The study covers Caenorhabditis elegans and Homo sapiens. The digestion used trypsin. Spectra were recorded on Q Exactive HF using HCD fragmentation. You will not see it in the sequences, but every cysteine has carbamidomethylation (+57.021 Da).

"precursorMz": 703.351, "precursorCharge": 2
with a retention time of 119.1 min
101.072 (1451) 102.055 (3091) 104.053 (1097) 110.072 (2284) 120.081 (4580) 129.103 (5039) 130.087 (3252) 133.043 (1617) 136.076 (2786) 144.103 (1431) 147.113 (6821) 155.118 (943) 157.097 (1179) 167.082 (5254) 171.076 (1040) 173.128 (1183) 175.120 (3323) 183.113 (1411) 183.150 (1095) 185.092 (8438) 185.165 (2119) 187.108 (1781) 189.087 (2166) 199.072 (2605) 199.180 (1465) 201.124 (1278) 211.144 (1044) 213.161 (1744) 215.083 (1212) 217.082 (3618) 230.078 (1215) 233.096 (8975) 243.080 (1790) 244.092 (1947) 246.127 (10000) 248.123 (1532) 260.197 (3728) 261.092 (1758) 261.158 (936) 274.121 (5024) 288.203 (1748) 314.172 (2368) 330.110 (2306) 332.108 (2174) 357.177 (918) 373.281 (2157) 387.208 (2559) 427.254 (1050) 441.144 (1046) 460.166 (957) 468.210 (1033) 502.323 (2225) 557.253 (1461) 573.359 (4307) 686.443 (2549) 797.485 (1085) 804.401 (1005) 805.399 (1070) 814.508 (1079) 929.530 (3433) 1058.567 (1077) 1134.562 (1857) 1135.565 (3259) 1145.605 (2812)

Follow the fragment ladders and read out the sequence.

The precursor is at m/z 703.351, its charge is 2+, and its neutral mass is 1404.687 Da.

y ladder from the C-terminus, baseline water + proton = 19.018:
y1 147.113: +128.095 = K
y2 260.197: +113.084 = L/I
y3 373.281: +113.084 = L/I
y4 502.323: +129.042 = E
y5 573.359: +71.036 = A
y6 686.443: +113.084 = L/I
y7 814.508: +128.065 = Q
y8 929.530: +115.022 = D
y9 1058.567: +129.037 = E
y10 1145.605: +87.038 = S
From the final y ion to the whole peptide (MH+): 260.09 = a gap, perhaps E + M

Together the steps give [260.09 Da]SEDQLAELLK, with each open stretch written as its mass. Read L as L or I.

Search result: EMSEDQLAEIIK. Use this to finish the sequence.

260.09: EM, 260.083 by calculation
Whole peptide: calculated 1404.681 Da, measured 1404.687.

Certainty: 0.99
Ions assigned:
| m/z | ion |
|---|---|
| 147.113 | y1 +K |
| 260.197 | y2 +I |
| 373.281 | y3 +I |
| 502.323 | y4 +E |
| 573.359 | y5 +A |
| 686.443 | y6 +L |
| 814.508 | y7 +Q |
| 929.530 | y8 +D |
| 1058.567 | y9 +E |
| 1145.605 | y10 +S |
| 261.092 | b2 +EM |
| 129.103 | y1-18 |
| 130.087 | y1-17 |
| 243.080 | b2-18 |
| 330.110 | b3-18 |
| 102.055 | a1 |
| 233.096 | a2 |
| 314.172 | int. LAE |
| 332.108 | int. SED |
| 357.177 | int. DQL |
| 427.254 | int. LAEI |
| 460.166 | int. SEDQ |
| 101.072 | immonium Q |
| 104.053 | immonium M |